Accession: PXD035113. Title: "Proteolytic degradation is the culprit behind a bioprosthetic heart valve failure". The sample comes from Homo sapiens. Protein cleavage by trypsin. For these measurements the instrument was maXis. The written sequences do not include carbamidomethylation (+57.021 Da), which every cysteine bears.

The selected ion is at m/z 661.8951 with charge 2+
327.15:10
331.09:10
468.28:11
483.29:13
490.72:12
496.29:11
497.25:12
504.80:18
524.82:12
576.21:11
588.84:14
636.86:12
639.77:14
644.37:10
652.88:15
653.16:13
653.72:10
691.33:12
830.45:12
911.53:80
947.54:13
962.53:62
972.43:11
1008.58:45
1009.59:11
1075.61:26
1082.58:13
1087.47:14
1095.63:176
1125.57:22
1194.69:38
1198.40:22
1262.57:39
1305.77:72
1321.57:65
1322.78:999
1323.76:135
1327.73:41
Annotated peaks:
mz,ion
911.53,y9
1008.58,y10
504.80,y10(2+)
1095.63,y11
1194.69,y12
962.53,b10
1075.61,b11
588.84,b12(2+)
496.29,y10-NH3(2+)
652.88,precursor-H2O(2+)
1322.78,precursor
Best candidate: KVSPHSGVVALTK, almost certain, 99%
Modified residues: none | Formula: C59H103N17O17 | Calculated mass: 1321.7718 Da | Explained intensity: 70% | Bond coverage: 7 of 12 | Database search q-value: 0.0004 | Source protein: Isoform C of Fibulin-1 (FBLN1, P23142-4) | Residues: 634-646 | Observed mass: 1321.776 Da | Residues the ladder does not order: H5-A10